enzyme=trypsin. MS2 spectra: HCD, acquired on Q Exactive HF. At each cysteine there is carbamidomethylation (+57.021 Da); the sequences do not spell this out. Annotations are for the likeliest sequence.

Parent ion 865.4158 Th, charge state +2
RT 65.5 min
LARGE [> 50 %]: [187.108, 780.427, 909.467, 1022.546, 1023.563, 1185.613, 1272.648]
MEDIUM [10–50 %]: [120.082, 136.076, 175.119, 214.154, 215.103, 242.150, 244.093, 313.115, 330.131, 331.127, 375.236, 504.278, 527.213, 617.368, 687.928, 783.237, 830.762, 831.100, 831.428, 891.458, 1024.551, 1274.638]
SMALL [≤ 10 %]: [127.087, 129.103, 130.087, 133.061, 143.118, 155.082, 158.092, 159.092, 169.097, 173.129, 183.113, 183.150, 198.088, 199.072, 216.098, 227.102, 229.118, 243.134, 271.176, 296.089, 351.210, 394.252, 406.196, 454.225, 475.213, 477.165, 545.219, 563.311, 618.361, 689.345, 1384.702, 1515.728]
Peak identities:
- y8, 1022.546
- y10, 1272.648
- y7, 909.467
- a2, 187.108
- y6, 780.427
- y9, 1185.613
- b2, 215.103
- y3, 375.236
- immonium Y, 136.076
- int(DQ), 244.093
- y1, 175.119
- y4, 504.278
- b3, 330.131
- int(DQS-H2O), 313.115
- y5, 617.368
- b5-H2O, 527.213
- y7-H2O, 891.458
- int(DQS), 331.127
- int(QS), 216.098
- y12, 1515.728
- int(LE), 243.134
- y2-NH3, 271.176
- int(YLE), 406.196
- b5, 545.219
- int(QS-H2O), 198.088
- y1-NH3, 158.092
Peptide call: DVDQSYLEYLESLR
Probability correct: 99%
Share of listed intensity explained: 66%; Neutral mass: 1728.817 Da; Residues whose order the peaks leave open: D1-V2, S12-L13